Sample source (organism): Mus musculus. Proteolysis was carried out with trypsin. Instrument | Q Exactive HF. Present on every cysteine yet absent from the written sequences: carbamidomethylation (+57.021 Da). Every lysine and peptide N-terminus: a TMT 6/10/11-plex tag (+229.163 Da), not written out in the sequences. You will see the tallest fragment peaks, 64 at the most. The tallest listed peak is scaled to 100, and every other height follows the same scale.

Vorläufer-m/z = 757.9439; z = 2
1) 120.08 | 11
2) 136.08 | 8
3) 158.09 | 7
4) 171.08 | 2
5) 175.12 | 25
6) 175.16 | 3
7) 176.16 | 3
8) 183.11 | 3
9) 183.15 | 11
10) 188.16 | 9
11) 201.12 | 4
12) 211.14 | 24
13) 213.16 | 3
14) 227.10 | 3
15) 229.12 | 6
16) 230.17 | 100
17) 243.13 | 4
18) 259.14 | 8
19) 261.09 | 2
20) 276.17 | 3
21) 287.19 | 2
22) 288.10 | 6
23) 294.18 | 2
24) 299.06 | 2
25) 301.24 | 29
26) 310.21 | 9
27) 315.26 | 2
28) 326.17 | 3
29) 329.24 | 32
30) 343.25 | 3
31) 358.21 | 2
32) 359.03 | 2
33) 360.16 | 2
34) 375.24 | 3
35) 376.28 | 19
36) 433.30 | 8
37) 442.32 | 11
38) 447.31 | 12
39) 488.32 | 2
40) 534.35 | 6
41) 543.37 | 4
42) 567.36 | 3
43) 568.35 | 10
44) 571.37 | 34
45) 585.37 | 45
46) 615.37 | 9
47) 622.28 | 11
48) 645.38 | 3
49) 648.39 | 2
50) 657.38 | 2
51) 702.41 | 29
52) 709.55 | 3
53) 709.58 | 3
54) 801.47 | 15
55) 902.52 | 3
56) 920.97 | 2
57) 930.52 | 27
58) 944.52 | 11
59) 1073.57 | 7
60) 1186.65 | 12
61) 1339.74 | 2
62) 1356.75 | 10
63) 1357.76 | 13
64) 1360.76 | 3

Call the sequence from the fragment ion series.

A precursor at m/z 757.9439 with charge 2+ means a neutral mass of 1513.873 Da.

Reading the y ions from the C-terminus, with water plus a proton (19.018) as the start:
y1 175.12: +156.10 = R
y2 276.17: +101.05 = T
y3 375.24: +99.07 = V
y4 488.32: +113.08 = L/I
y5 585.37: +97.05 = P
y? 944.52: +359.15 = a gap (residues unknown)
y? 1073.57: +129.05 = E
y? 1186.65: +113.08 = L/I
Final y -> MH+: 328.23 = V with the terminal +229.16

The b series goes from the N-terminus, and its starting value is a proton (1.007):
b1 329.24: +328.23 = V with the terminal +229.16
b2 442.32: +113.08 = L/I
b3 571.37: +129.05 = E
b4 702.41: +131.04 = M
b5 801.47: +99.06 = V
b6 930.52: +129.05 = E

The peptide in the match is VLEMVEPLVTR, at 1513.874 Da by calculation. The mass differences alone cannot distinguish L from I.

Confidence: very high, 99%
Ions assigned:
mz,ion
175.12,y1
276.17,y2
375.24,y3
488.32,y4
585.37,y5
944.52,y8
1073.57,y9
1186.65,y10
329.24,b1
442.32,b2
571.37,b3
702.41,b4
801.47,b5
930.52,b6
158.09,y1-NH3
259.14,y2-NH3
358.21,y3-NH3
567.36,y5-H2O
568.35,y5-NH3
301.24,a1
543.37,a3
902.52,a6
183.11,internal-VT-H2O
183.15,internal-PL-CO
201.12,internal-VT
211.14,internal-PL
213.16,internal-LV
227.10,internal-EP
229.12,internal-VE
243.13,internal-LE
261.09,internal-EM
310.21,internal-PLV
326.17,internal-VEP
360.16,internal-EMV
230.17,whole tag